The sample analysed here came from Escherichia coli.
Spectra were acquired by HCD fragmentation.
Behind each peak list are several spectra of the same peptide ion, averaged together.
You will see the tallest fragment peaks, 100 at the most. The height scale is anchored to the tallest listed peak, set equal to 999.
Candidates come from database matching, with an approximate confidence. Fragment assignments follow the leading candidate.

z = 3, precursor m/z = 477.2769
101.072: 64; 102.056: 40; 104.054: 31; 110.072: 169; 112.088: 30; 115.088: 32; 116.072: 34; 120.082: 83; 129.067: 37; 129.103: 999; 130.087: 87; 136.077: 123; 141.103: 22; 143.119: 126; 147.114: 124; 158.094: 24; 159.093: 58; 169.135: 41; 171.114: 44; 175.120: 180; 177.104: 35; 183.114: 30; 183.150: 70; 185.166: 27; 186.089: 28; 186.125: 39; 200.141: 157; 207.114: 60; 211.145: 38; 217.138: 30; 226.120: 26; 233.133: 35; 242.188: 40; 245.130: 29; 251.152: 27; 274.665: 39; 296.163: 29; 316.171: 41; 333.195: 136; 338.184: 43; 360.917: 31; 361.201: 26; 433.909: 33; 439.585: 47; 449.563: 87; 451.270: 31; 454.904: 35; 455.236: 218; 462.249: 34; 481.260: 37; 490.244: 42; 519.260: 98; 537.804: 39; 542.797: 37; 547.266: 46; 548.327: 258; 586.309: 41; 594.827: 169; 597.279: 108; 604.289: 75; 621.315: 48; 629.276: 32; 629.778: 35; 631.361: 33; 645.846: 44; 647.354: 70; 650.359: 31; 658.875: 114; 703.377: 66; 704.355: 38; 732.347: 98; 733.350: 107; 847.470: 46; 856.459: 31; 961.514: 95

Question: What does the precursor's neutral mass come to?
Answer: Take the m/z, subtract 1.00728, multiply what remains by 3, and you get 1428.809 Da.

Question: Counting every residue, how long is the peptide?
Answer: Length: 12 residues.

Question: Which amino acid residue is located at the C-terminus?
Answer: Lysine (K)

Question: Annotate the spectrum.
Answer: {"147.114": "y1", "333.195": "y2", "519.260": "y4", "647.354": "y5", "847.470": "y7", "961.514": "y8", "481.260": "y8 2+", "537.804": "y9 2+", "594.827": "y10 2+", "658.875": "y11 2+", "439.585": "y11 3+", "242.188": "b2", "129.103": "y1-H2O", "130.087": "y1-NH3", "316.171": "y2-NH3", "586.309": "y10-NH3 2+", "650.359": "y11-NH3 2+", "102.056": "E immonium", "159.093": "W immonium"}

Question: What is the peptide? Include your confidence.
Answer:
- LKNLNSLKGEWK | 99%